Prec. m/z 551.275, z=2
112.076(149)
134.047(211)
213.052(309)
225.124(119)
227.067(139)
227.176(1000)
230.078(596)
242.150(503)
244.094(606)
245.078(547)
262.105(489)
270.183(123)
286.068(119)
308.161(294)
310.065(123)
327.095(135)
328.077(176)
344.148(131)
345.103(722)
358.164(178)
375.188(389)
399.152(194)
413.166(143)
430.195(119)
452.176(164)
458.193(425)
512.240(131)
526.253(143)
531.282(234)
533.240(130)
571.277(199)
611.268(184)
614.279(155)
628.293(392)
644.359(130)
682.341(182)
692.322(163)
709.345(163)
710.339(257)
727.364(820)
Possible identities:
  NDDLLGVLQD - 0.99
Elemental formula: C46H76N12O19
Calculated monoisotopic mass: 1100.5350 Da
Explained intensity: 79%
Bonds covered: 8 of 9
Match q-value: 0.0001
Assigned peaks:
134.047	y(1)
213.052	b(2)-NH3
227.176	LL internal
230.078	b(2)
242.150	LQ internal
244.094	y(2)-H2O
245.078	y(2)-NH3
262.105	y(2)
270.183	LGV internal
327.095	b(3)-H2O
328.077	b(3)-NH3
344.148	DDL internal
345.103	b(3)
358.164	y(3)-NH3
375.188	y(3)
430.195	a(4)
458.193	b(4)
531.282	y(5)
571.277	b(5)
611.268	b(6)-NH3
628.293	b(6)
644.359	y(6)
709.345	b(7)-H2O
710.339	b(7)-NH3
727.364	b(7)

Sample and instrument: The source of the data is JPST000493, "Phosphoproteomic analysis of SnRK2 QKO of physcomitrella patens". Recorded for this sample: organism: Physcomitrella patens. The digesting enzyme was trypsin. MS instrument: TripleTOF 5600.